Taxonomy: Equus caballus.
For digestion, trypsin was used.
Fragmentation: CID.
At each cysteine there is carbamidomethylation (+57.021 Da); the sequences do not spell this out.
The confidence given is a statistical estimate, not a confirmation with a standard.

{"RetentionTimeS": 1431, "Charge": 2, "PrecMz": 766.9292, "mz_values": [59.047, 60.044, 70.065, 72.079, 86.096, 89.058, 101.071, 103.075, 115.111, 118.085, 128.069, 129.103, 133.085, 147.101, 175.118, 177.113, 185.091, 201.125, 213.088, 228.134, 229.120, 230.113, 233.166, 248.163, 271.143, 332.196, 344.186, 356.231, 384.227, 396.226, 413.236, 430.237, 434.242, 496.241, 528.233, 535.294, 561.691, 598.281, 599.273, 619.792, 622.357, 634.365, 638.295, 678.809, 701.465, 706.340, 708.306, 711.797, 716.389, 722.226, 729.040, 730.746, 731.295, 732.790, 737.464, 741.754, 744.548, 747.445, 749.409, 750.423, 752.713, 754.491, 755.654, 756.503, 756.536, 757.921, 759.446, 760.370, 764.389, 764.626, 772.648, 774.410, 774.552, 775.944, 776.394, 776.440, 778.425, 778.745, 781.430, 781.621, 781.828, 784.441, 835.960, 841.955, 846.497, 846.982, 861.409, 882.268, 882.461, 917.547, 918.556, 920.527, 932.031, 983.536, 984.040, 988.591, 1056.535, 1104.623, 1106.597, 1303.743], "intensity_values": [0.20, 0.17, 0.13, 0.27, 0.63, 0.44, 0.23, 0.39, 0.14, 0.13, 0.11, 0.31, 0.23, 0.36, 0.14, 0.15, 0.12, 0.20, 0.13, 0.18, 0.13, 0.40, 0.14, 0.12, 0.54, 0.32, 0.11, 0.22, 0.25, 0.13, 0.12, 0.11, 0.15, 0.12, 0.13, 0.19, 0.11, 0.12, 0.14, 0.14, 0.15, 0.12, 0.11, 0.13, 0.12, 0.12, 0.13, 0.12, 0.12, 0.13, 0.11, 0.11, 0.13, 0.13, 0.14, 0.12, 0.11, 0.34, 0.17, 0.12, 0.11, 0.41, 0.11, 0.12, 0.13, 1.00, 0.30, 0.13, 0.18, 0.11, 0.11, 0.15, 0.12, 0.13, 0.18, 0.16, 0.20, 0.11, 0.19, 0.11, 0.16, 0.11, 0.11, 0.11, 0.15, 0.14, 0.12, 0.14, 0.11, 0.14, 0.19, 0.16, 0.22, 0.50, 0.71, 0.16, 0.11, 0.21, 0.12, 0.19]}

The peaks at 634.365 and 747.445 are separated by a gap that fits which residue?
Peak-to-peak difference 113.080; matches leucine or isoleucine (L/I), residue mass 113.084.

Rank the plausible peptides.
QTSLDAGILVTWTK, 90%

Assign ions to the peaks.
[(757.92, "precursor-H2O(2+)"), (86.10, "immonium L/I"), (230.11, "b2"), (747.45, "y6"), (129.10, "y1-H2O"), (72.08, "immonium V"), (101.07, "a1"), (1303.74, "y12"), (535.29, "y4"), (60.04, "immonium S"), (988.59, "y9"), (434.24, "y3"), (917.55, "y8"), (599.27, "b6-NH3"), (213.09, "b2-NH3"), (528.23, "b5-NH3"), (248.16, "y2"), (634.37, "y5"), (598.28, "b6-H2O"), (430.24, "b4"), (882.46, "b9-NH3")]

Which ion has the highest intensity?
m/z 757.921 is due to precursor-H2O(2+), that is, the whole peptide after loss of water.

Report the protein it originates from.
hexokinase (HK1, A0A5F5PLX4), residues 629 to 642.